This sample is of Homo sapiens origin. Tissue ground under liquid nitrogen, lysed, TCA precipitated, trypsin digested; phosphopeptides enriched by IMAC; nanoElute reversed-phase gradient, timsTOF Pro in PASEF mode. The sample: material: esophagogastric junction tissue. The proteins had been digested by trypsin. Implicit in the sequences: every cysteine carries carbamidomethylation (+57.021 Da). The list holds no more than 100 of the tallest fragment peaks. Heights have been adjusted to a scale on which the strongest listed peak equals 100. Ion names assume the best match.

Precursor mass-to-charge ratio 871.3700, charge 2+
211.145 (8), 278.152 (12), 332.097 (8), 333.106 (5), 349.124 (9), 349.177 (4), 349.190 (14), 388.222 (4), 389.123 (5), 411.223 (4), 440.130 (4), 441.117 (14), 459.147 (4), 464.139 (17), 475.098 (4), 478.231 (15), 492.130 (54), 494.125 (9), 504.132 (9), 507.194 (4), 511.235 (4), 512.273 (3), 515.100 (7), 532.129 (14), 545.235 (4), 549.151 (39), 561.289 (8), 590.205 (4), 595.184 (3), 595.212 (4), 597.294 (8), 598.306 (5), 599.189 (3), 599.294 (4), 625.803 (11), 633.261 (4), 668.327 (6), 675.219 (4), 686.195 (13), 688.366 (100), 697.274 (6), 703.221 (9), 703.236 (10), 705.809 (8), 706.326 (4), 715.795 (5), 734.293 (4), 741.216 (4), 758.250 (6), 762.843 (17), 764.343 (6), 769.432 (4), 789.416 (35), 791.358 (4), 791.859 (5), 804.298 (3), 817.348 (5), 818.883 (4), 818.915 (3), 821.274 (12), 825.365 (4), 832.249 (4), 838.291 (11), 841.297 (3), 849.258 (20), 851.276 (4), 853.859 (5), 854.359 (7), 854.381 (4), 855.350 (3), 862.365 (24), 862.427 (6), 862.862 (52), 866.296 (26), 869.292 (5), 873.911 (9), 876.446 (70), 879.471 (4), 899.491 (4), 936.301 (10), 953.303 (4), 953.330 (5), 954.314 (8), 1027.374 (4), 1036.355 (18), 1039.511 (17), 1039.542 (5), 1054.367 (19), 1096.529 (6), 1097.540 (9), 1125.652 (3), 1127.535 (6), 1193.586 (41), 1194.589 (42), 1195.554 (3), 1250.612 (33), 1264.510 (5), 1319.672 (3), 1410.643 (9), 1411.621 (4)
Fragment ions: 278.15 y2 +MK, 349.19 y3 +A, 478.23 y4 +E, 688.37 y6 +PL, 789.42 y7 +T, 876.45 y8 +S, 1039.51 y9 +Y, 1096.53 y10 +G, 1193.59 y11 +P, 597.29 y11 2+, 1250.61 y12 +G, 625.80 y12 2+, 1410.64 y13 +C, 762.84 y14 2+ +N, 791.36 y15 2+ +G, 332.10 b3 +CGN, 492.13 b4 +C, 549.15 b5 +G, 703.24 b7 +PG, 866.30 b8 +Y, 953.33 b9 +S, 1054.37 b10 +T, 1264.51 b12 +PL, 475.10 b4-NH3, 532.13 b5-NH3, 686.20 b7-NH3, 849.26 b8-NH3, 936.30 b9-NH3, 1036.36 b10-H2O, 464.14 a4, 838.29 a8, 862.37 precursor-H2O 2+, 862.86 precursor-NH3 2+, 211.15 internal PL, 389.12 internal GNCG, 411.22 internal PLEA, 791.86 y15 2+ isotope, 1194.59 y11 isotope
Leading candidate: CGNCGPGYSTPLEAMK (secure)
Chemical formula: C71H112N20O25S3 | Calculated mass: 1740.7270 Da | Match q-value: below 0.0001 | Neutral mass: 1740.725 Da | Residues the ladder does not order: P11-L12, M15-K16